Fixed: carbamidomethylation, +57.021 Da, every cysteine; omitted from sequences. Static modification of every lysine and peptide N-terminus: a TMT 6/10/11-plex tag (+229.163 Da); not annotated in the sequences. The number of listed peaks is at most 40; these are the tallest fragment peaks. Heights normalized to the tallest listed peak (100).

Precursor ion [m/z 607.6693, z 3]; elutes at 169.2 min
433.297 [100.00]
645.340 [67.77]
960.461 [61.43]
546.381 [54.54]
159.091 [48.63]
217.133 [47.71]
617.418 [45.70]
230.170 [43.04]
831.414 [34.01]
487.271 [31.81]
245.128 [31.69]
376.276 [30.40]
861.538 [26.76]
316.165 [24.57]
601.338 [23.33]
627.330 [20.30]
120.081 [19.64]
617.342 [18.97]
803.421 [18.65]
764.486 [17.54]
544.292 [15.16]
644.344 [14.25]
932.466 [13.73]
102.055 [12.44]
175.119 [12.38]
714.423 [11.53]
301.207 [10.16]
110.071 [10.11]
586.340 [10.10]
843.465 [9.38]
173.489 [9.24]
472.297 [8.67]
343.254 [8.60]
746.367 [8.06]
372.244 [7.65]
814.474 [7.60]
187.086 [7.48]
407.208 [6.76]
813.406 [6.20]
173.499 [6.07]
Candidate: AADGTWEPFALGK
ID confidence: 99%
Calculated mass: 1819.9874 Da | Bond coverage: 12 of 12 | Neutral mass: 1819.986 Da | Stretches of unproven order: none
Interpreted peaks:
- y2+, 433.297
- b5+, 645.340
- b7+, 960.461
- y3+, 546.381
- immonium W, 159.091
- internal PF-CO, 217.133
- y4+, 617.418
- tag ion, 230.170
- b6+, 831.414
- b3+, 487.271
- internal PF, 245.128
- y1+, 376.276
- y6+, 861.538
- internal PFA, 316.165
- b5-H2O+, 627.330
- immonium F, 120.081
- a5+, 617.342
- a6+, 803.421
- y5+, 764.486
- b4+, 544.292
- a7+, 932.466
- immonium E, 102.055
- b1+, 301.207
- b2+, 372.244
- b6-H2O+, 813.406

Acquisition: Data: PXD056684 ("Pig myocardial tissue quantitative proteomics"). The sample comes from Sus scrofa domesticus. Myocardial proteins were digested with trypsin on 30K filters and labelled with TMT10plex. Peptides were separated on a 50 cm C18 nano-column with a 300 min gradient and analysed on an Orbitrap Fusion by DDA with HCD fragmentation. The sample: strain: Large White; material: myocardial tissue. enzyme=trypsin. Data were collected with HCD fragmentation on Orbitrap Fusion.